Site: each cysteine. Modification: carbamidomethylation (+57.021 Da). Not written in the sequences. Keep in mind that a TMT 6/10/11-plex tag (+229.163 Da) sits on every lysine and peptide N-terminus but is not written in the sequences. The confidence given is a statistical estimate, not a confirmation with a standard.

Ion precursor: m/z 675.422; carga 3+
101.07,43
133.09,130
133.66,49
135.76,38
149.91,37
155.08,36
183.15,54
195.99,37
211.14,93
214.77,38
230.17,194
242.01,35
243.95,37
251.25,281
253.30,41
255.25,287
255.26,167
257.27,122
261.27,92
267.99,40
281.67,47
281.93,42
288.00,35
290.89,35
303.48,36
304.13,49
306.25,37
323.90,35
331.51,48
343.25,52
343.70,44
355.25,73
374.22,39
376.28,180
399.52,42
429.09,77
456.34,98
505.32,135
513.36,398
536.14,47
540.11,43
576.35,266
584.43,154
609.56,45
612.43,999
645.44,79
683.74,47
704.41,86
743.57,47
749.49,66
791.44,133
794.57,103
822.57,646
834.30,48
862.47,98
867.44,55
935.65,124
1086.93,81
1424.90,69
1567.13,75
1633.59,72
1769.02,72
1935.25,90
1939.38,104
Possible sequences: {"LLGVPIIVQASQAEK": 0.99}
Modifications: only the fixed ones | Chemical formula: C87[13C]8H164N20[15N]2O25 | Theoretical neutral mass: 2023.2447 Da | Backbone bonds with an ion: 11 of 14 | Precursor neutral mass: 2023.244 Da
Explained peaks: immonium Q = 101.07, PI-CO internal = 183.15, PI internal = 211.14, whole tag = 230.17, b1 = 343.25, y4-H2O++ = 343.70, y1 = 376.28, b2 = 456.34, y2 = 505.32, b3 = 513.36, y3 = 576.35, a4 = 584.43, b4 = 612.43, y4 = 704.41, y5 = 791.44, a6 = 794.57, b6 = 822.57, b7 = 935.65

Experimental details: Organism: Cyprinodon variegatus. Sample conditions: run type: fraction series; material: liver; sex: male; TMT mix: 5 ethinyl estradiol 100 ng/L pools and 5 solvent control (DMSO) pools; time: 7 days exposure. Peptides were generated by digestion with trypsin. Data acquired on LTQ Orbitrap Elite.